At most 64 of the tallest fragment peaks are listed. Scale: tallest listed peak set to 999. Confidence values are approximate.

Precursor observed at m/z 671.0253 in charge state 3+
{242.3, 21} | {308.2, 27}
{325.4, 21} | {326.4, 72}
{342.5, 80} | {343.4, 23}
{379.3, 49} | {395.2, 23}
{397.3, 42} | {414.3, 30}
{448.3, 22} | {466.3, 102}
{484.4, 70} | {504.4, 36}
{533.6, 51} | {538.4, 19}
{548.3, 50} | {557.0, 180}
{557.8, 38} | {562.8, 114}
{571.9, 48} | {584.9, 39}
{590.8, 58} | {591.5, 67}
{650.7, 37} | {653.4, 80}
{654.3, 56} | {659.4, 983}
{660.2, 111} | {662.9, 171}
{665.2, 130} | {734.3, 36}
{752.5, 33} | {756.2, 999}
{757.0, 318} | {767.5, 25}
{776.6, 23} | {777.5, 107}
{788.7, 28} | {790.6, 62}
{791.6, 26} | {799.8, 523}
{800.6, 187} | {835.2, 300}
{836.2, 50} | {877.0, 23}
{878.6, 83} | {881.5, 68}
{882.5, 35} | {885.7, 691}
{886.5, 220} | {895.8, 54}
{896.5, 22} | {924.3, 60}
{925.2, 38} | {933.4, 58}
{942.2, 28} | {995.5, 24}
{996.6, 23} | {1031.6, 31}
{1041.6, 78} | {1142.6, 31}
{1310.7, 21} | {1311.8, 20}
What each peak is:
y(10)^2	557.0
y(13)^2 +PWD	756.2
y(15)^2 +AS	835.2
y(17)^2 +LT	942.2
b(2) +QL	242.3
b(8)-H2O	881.5
b(9)-H2O	995.5
y(12)-H2O^3 or y(12)-NH3^3	466.3
y(14)^2 or b(14)^2	799.8
y(16)^2 or y(8)	885.7
First choice: QLTASPWDNISDRLPLGK
Est. probability: 0.99
Chemical formula: C89H143N25O28 | Precursor error: +0.3 ppm | Explained intensity: 41% | Bond coverage: 5 of 17 | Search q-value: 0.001 | Precursor neutral mass: 2010.054 Da

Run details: Organisms in this study: Bathymodiolus thermophilus and Bathymodiolus azoricus. Sample details: material: gill tissue. Proteins were cut into peptides with trypsin. Expect fragment mass errors of up to 0.5 m/z.